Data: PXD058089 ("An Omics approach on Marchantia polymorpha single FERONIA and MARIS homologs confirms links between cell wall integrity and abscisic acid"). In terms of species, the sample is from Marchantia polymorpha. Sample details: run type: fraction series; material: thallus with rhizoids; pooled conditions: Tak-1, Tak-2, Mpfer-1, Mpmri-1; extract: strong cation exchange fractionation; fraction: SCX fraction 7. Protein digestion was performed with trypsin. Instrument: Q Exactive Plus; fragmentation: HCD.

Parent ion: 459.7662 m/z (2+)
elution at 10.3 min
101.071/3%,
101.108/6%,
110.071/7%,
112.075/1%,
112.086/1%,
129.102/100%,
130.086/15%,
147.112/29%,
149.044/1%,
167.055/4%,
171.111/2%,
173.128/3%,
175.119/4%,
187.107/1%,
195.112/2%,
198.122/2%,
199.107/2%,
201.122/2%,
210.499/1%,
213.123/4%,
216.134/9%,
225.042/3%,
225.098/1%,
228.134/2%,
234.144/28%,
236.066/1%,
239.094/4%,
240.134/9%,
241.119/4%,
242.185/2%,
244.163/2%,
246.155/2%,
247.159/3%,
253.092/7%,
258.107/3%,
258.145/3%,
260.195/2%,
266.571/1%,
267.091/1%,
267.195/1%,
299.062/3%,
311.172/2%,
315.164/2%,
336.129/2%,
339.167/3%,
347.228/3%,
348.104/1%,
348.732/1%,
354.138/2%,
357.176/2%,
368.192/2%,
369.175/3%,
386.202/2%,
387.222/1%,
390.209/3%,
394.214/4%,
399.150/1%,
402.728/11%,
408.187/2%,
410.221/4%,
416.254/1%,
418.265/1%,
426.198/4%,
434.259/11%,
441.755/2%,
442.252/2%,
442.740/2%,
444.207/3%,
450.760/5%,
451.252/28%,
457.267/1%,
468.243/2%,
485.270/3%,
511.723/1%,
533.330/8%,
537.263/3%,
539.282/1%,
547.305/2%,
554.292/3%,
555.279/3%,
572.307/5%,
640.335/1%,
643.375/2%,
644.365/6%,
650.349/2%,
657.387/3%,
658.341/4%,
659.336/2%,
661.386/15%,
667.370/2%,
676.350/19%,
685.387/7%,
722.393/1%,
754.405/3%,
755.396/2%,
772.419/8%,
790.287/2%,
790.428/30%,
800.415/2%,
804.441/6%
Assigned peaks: y1 +K 147.112, y2 +S 234.144, y3 +I 347.228, y4 +S 434.259, y5 +V 533.330, y6 +Q 661.386, y7 +E 790.428, b2 +KE 258.145, b3 +Q 386.202, b4 +V 485.270, b5 +S 572.307, b6 +I 685.387, b7 +S 772.419, y1-H2O 129.102, y1-NH3 130.086, y2-H2O 216.134, y4-H2O 416.254, y6-H2O 643.375, y6-NH3 644.365, b2-H2O 240.134, b2-NH3 241.119, b3-H2O 368.192, b3-NH3 369.175, b4-NH3 468.243, b5-H2O 554.292, b5-NH3 555.279, b6-H2O 667.370, b7-H2O 754.405, b7-NH3 755.396, a1 101.108, a6 657.387, prec-H2O^2 450.760, prec-NH3^2 451.252, internal SI-CO 173.128, internal VS 187.107, internal SI 201.122, internal QV 228.134, internal EQ 258.107, internal QVS 315.164, internal EQV-H2O 339.167, internal EQV 357.176, internal VSIS 387.222, internal EQVS 444.207, Q immonium 101.071
Call: KEQVSISK (confidence 0.99)
Modifications: none; Formula: C39H71N11O14; Cleavages seen: 7 of 7; Taxon: Marchantia polymorpha; Order not fixed by the main ion series: none